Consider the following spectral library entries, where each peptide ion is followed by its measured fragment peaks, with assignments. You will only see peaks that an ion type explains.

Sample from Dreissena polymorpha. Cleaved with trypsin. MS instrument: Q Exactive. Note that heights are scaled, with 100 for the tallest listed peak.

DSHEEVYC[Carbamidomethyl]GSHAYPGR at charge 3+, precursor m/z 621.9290
133.043;21 C(cam) immonium
136.076;64 Y immonium
155.082;18 internal PG
175.119;82 y1
209.105;9 internal HA
225.098;25 internal SH
259.093;24 internal EE
267.108;11 internal HE
312.165;26 y3-17
322.114;27 b3-18
329.193;86 y3
340.125;25 b3
350.679;41 y6^2
469.166;20 b4
492.257;68 y4
502.719;16 y9^2
554.573;25 y14^3
563.292;100 y5
584.255;22 y10^2
598.210;28 b5
697.280;25 b6
700.354;31 y6
787.379;9 y7
844.400;34 y8
1004.441;39 y9
1167.501;27 y10
Probability: 99%